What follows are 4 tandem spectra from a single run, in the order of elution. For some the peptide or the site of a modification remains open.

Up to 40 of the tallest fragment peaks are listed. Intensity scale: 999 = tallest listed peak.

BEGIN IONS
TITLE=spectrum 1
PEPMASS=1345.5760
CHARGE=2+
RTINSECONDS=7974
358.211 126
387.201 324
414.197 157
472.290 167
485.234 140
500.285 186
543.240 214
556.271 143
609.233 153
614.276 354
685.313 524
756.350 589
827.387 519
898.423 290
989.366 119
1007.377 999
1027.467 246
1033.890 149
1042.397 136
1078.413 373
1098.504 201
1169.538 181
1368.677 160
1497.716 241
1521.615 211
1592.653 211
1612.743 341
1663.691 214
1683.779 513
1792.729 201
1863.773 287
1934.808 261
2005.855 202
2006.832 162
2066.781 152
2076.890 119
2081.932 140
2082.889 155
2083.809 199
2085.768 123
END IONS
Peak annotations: 609.233: y_6; 1007.377: y_10; 1078.413: y_11 +A; 1521.615: y_15; 1592.653: y_16 +A; 1663.691: y_17 +A; 1792.729: y_18 +E; 1863.773: y_19 +A; 1934.808: y_20 +A; 2005.855: y_21 +A; 2076.890: y_22 +A; 414.197: b_5; 543.240: b_6 +E; 614.276: b_7 +A; 685.313: b_8 +A; 756.350: b_9 +A; 827.387: b_10 +A; 898.423: b_11 +A; 1027.467: b_12 +E; 1098.504: b_13 +A; 1169.538: b_14 +A; 1368.677: b_16 +KA; 1497.716: b_17 +E; 1612.743: b_18 +D; 1683.779: b_19 +A; 2081.932: b_23; 989.366: y_10-H2O
Peptide: AAAEAEAAAAAEAAKAEDAPDGETESSEG (99%)
Formula: C107H168N30O51; Explained intensity: 79%; Measured neutral mass: 2689.137 Da; Order not shown by the fragments: A1-A5, K15-A16, P20-E23, T24-G29

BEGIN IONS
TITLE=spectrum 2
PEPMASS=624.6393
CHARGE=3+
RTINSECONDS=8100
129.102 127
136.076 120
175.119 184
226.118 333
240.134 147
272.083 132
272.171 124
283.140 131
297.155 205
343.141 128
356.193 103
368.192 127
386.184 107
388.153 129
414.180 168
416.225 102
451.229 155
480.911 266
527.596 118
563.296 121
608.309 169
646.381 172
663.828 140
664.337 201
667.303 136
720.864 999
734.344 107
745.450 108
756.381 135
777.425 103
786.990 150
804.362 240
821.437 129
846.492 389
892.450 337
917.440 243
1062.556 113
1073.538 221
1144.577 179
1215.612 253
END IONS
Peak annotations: 175.119: y_1 +R; 451.229: y_3 +FE; 226.118: y_3 2+; 667.303: y_5 +TD; 804.362: y_6 +H; 917.440: y_7 +I; 1073.538: y_9 +GV; 1144.577: y_10 +A; 1215.612: y_11 +A; 608.309: y_11 2+; 720.864: y_13 2+ +PQ; 756.381: y_14 2+ +A; 663.828: y_12-NH3 2+; 343.141: b_4-H2O; 414.180: b_5-H2O; 297.155: internal-APQ; 368.192: internal-APQA
Peptide: AGMTAPQAAGVIHTDFER (99%)
Formula: C80H126N24O26S; Explained intensity: 53%; Measured neutral mass: 1870.896 Da; Order not shown by the fragments: A1-T4, P6-Q7, G10-V11, T14-D15, F16-E17

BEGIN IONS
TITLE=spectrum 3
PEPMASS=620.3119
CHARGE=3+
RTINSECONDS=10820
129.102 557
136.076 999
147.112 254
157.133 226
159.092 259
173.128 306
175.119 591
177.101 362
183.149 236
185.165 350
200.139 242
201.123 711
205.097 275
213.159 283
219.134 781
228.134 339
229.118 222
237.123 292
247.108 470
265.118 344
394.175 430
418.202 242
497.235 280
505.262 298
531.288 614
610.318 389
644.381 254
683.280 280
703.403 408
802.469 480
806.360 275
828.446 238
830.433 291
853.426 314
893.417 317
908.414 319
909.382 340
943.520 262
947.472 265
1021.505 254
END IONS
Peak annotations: 147.112: y_1 +K; 683.280: y_6; 893.417: y_8 +PL; 229.118: b_2 +DL; 853.426: b_8; 129.102: y_1-H2O; 201.123: a_2
Peptide: DLSLVHGMIPLGSC(+57.02)TMK (80%)
Measured neutral mass: 1857.914 Da

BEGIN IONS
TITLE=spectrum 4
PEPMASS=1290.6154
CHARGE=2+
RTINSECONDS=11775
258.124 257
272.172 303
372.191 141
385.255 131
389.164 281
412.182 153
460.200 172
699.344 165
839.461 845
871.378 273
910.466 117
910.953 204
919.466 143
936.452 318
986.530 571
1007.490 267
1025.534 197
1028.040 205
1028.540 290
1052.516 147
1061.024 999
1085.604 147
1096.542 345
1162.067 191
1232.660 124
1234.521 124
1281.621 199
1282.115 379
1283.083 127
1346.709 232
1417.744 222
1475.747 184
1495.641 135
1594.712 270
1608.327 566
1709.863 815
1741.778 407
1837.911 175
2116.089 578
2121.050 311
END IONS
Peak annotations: 272.172: y_2 +PR; 385.255: y_3 +L; 839.461: y_7; 986.530: y_8 +F; 1085.604: y_9 +V; 1232.660: y_10 +F; 1346.709: y_11 +N; 1475.747: y_12 +E; 1709.863: y_14 +PH; 1837.911: y_15 +Q; 919.466: y_15 2+; 2121.050: y_18 +PAD; 1061.024: y_18 2+; 1096.542: y_19 2+ +A; 1162.067: y_20 2+ +M; 258.124: b_2 +AW; 389.164: b_3 +M; 460.200: b_4 +A; 871.378: b_8; 1234.521: b_11 +PHE; 1495.641: b_13 +NF; 1594.712: b_14 +V; 1741.778: b_15 +F; 910.466: y_15-H2O 2+; 910.953: y_15-NH3 2+; 1052.516: y_18-NH3 2+; 1281.621: prec-H2O 2+; 1282.115: prec-NH3 2+; 412.182: internal-PADQ
Peptide: AWMAPADQPHENFVFPEEVLPR (99%)
Formula: C119H170N30O33S; Explained intensity: 74%; Measured neutral mass: 2579.216 Da; Order not shown by the fragments: A1-W2, P5-D7, P9-H10, P16-V19, P21-R22

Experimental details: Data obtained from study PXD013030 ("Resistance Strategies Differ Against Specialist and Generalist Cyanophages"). Proteolysis: trypsin. Instrument: Q Exactive, HCD.